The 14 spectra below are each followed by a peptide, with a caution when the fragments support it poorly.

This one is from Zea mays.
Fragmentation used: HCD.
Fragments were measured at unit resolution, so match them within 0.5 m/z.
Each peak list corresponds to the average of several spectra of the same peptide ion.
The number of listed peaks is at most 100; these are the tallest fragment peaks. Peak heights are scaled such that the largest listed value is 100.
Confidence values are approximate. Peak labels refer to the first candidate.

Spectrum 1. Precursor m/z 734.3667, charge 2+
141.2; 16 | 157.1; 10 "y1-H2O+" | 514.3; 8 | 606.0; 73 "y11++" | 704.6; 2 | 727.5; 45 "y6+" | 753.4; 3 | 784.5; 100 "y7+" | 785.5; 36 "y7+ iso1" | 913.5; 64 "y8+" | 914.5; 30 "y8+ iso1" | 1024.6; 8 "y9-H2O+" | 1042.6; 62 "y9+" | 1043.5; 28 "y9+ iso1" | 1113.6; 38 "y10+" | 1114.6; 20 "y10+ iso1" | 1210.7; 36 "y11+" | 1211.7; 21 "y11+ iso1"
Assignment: VASPAEEGPMNLPR - 0.90

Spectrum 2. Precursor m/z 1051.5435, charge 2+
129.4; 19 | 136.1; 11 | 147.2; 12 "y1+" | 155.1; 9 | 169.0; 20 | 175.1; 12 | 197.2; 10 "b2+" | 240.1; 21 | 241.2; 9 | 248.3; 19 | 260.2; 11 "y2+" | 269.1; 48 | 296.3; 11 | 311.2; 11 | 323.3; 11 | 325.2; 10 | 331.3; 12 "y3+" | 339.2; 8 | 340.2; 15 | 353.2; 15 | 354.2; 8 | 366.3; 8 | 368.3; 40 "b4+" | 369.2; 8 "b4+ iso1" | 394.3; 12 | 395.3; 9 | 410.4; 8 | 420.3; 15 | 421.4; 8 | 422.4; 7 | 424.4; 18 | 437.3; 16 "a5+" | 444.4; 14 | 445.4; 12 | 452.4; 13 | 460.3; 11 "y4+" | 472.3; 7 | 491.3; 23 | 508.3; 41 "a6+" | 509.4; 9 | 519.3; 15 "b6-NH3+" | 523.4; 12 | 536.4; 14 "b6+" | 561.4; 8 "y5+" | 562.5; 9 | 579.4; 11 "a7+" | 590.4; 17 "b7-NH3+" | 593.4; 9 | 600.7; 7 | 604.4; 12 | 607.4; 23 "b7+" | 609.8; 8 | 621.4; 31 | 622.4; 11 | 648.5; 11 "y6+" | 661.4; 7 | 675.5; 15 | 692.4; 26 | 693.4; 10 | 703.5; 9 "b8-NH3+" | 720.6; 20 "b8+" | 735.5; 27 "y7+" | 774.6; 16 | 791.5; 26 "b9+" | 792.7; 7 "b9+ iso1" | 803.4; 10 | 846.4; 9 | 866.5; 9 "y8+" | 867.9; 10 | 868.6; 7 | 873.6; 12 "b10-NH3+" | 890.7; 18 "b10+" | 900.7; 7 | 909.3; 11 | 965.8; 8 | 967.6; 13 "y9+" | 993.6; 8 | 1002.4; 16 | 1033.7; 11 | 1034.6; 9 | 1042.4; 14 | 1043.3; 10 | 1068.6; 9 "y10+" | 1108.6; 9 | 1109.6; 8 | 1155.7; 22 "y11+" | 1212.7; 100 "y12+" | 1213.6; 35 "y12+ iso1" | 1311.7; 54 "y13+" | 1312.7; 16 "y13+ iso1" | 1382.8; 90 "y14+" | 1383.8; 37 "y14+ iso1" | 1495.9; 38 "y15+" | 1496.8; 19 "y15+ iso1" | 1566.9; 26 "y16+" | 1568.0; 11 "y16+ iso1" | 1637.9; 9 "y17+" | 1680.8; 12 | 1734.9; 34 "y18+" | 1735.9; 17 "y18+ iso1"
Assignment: VPGNPAAIAVGSTTMSSTEALK - 0.99

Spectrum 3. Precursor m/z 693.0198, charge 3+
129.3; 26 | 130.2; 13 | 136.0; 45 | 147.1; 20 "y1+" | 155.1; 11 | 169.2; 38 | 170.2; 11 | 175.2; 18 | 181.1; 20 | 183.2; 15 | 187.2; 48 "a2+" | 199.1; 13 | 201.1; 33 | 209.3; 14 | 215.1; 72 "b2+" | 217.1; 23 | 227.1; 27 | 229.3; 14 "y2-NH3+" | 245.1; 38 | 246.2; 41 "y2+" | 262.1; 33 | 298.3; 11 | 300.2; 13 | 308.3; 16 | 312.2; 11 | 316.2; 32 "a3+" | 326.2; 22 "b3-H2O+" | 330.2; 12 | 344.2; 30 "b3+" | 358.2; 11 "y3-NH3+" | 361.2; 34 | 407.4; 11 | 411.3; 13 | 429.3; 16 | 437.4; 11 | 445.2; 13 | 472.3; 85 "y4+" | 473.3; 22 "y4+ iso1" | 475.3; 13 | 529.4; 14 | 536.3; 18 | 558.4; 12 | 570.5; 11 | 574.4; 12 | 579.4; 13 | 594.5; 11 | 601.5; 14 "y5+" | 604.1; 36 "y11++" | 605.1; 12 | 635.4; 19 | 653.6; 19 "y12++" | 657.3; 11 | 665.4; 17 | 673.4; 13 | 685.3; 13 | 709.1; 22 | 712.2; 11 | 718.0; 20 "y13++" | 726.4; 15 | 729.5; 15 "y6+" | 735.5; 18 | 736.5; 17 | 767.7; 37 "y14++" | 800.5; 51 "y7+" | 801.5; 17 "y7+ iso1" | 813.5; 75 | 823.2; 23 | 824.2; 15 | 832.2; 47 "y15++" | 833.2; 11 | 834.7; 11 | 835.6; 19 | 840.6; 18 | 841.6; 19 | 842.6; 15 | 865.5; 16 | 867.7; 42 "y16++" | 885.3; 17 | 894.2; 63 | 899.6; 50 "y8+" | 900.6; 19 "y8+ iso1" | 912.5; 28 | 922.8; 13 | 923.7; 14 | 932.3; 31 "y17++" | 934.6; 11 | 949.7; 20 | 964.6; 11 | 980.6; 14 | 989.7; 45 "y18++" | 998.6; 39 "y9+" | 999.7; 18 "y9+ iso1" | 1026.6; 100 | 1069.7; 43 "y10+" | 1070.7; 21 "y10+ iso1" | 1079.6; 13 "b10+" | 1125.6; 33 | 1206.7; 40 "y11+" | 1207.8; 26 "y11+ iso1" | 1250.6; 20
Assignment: VDEAEVEVHAVVAQEPEVK - 0.99

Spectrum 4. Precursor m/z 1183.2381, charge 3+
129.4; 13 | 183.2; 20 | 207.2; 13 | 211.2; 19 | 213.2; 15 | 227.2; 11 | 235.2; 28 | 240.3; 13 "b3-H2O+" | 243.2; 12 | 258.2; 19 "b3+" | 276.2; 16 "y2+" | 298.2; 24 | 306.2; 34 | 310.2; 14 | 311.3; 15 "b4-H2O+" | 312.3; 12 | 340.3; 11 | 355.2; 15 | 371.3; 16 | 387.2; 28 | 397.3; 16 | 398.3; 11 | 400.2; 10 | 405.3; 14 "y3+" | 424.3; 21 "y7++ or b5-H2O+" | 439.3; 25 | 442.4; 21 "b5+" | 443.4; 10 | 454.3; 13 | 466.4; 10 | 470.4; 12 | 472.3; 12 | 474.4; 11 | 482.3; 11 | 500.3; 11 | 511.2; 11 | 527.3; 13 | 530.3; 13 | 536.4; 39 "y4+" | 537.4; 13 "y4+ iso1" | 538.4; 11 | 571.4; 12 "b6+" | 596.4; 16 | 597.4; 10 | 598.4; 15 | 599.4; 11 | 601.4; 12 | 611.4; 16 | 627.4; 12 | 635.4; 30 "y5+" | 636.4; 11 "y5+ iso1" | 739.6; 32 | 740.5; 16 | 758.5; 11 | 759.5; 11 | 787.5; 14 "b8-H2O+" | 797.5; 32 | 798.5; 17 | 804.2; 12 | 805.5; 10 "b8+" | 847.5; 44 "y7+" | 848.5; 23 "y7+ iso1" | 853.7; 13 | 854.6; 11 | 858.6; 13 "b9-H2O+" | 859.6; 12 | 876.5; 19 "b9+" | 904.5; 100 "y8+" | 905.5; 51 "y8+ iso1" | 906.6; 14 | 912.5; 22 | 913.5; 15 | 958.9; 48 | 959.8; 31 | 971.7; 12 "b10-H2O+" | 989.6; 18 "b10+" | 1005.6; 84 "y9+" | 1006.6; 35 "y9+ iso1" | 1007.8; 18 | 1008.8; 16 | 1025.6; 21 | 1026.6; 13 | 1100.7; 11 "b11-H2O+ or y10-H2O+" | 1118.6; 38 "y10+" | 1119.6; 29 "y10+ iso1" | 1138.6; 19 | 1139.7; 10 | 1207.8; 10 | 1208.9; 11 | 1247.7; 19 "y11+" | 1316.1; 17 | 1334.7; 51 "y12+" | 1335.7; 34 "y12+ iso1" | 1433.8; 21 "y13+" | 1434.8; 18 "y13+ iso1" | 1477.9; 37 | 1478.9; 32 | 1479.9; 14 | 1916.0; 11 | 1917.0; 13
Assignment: VASAIESFALEQLEANSGPAEVSELTGPDVMEEK - 0.99

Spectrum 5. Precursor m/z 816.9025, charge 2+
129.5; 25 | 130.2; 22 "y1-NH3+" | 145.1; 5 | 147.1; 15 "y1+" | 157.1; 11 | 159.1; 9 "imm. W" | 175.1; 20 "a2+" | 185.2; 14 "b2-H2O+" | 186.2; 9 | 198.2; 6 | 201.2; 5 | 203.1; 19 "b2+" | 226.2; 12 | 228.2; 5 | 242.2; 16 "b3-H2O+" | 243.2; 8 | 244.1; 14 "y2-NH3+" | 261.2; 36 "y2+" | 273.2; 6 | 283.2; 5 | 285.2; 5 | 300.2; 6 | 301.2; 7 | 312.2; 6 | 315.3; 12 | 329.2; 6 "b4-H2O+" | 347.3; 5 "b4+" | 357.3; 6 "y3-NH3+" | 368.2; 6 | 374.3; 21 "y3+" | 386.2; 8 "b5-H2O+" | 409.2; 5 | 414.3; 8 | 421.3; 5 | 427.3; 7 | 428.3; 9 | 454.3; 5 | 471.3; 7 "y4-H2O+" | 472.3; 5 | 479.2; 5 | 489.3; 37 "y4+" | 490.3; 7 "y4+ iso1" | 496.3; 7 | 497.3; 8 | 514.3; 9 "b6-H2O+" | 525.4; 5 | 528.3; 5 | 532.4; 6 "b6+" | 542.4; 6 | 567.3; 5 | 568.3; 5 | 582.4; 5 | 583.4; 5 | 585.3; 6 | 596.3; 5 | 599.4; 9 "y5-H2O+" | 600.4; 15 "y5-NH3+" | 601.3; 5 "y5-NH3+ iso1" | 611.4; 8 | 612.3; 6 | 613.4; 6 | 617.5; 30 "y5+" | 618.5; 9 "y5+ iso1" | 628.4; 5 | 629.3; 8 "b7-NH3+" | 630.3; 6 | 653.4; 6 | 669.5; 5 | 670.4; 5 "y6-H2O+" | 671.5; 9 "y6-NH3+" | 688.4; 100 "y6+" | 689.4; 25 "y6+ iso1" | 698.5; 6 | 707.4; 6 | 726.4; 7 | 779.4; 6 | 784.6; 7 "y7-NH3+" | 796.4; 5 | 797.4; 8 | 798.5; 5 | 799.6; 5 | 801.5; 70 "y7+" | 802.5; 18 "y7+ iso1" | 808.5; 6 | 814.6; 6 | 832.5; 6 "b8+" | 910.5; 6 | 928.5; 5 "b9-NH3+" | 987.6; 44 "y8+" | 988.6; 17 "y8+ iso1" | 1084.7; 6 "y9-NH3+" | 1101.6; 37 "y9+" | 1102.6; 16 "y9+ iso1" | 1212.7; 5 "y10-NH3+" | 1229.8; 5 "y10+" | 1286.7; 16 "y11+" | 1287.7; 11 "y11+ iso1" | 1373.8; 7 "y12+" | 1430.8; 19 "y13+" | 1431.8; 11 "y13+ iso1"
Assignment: TTGSGQNWLAQDLNK - 0.99

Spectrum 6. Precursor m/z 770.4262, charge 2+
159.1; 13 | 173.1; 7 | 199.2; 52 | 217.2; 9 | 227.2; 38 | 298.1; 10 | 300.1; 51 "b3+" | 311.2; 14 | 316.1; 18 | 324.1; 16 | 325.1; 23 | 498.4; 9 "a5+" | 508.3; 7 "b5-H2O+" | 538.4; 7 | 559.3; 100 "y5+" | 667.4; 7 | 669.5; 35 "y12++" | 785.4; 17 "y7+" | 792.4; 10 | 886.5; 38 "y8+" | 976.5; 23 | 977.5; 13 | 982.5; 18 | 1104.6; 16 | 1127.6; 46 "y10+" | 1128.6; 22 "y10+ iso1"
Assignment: SDPIIQTLLPMSPK - 0.90

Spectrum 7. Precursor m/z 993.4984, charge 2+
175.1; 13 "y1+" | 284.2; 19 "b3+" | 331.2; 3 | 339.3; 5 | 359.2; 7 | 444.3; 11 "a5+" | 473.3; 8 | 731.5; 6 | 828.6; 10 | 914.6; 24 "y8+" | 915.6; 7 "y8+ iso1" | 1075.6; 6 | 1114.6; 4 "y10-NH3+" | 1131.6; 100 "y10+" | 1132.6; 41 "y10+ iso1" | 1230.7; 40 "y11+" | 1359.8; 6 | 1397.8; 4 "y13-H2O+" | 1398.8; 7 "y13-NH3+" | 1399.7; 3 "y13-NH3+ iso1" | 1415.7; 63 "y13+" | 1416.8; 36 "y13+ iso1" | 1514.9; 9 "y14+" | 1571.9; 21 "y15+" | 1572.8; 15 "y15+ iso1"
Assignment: VALMGVGQVGC(+57.02)SPNELAQR - 0.90

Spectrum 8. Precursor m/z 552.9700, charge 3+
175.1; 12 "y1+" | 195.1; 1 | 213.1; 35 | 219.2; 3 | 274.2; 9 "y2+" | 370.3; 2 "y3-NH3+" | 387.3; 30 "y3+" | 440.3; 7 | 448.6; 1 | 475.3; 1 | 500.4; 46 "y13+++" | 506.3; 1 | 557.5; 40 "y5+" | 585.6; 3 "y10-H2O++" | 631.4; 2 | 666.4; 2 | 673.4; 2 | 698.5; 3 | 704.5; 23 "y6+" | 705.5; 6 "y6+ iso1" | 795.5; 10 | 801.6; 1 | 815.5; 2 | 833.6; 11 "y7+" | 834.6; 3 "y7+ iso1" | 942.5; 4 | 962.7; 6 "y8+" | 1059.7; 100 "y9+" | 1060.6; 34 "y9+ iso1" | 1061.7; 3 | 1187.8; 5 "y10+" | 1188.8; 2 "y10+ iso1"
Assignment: SAPDVKPEEFAVLVR - 0.99

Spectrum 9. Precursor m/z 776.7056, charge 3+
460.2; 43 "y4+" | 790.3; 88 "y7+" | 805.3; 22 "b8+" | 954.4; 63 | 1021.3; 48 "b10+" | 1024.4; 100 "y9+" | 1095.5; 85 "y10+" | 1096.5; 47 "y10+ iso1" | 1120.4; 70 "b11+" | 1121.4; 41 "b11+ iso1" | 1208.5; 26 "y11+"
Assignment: SPSTAVDM(+15.99)SEVLAAYTNDVVSR - 0.90

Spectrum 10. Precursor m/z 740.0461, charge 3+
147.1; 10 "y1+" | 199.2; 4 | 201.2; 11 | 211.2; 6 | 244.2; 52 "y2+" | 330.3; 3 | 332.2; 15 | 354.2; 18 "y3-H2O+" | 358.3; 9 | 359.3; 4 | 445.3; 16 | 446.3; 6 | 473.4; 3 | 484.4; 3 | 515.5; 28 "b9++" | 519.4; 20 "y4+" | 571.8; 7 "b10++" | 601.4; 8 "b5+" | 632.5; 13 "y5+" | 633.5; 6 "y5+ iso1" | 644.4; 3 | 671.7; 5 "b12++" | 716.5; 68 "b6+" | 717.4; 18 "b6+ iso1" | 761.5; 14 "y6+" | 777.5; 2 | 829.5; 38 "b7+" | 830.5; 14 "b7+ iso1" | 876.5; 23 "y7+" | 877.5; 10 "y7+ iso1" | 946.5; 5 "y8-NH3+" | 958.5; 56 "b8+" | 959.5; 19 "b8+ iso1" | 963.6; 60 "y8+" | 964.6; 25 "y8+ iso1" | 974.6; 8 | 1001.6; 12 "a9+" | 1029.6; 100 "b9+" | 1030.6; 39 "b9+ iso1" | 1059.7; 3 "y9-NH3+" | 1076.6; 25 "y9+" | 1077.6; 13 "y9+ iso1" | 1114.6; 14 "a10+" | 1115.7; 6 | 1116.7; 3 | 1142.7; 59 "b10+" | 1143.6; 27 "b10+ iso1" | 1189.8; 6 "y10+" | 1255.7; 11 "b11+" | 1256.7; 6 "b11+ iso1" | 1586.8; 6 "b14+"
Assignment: RVTDEDIEALLSDEIFQPK - 0.99

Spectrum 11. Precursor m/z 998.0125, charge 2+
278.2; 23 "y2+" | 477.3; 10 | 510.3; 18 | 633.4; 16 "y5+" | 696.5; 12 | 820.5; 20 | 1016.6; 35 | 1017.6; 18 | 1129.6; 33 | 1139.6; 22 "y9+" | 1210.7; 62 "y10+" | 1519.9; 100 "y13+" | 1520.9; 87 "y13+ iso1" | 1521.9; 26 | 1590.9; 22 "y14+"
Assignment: SGLM(+15.99)APLVAEDVYEIIMK - 0.90

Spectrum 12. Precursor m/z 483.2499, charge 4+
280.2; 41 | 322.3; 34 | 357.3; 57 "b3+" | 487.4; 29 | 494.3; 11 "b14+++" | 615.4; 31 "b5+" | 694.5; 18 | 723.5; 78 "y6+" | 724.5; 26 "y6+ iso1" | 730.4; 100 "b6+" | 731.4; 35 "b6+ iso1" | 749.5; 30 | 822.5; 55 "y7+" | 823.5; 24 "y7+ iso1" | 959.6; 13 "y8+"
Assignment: RSLEEDVAAHVTGDFRK - 0.90

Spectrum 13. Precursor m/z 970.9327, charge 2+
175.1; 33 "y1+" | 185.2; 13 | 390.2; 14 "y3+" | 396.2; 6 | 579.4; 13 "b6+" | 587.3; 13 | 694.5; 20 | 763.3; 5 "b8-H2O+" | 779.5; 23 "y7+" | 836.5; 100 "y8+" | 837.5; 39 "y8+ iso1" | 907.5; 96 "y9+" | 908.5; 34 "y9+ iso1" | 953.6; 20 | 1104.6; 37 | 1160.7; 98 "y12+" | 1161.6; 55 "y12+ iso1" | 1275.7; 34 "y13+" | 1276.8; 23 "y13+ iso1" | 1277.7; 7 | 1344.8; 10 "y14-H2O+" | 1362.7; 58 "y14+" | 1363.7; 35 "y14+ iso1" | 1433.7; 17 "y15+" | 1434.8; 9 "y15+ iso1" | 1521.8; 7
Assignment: SAFDSASN(+0.98)GPVAGSTNSQSR - 0.80; SAFDSASNGPVAGSTN(+0.98)SQSR - 0.05; none of these - 0.15
Localization is not certain.

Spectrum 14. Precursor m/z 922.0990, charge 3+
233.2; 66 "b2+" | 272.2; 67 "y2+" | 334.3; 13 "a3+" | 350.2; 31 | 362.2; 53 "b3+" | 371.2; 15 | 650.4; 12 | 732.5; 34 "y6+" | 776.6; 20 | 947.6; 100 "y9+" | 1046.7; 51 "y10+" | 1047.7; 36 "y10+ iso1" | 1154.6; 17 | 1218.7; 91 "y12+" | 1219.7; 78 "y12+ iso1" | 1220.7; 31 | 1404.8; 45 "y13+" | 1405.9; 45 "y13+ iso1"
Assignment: TMEWYVANSDYWGDVSGALLPHPR - 0.90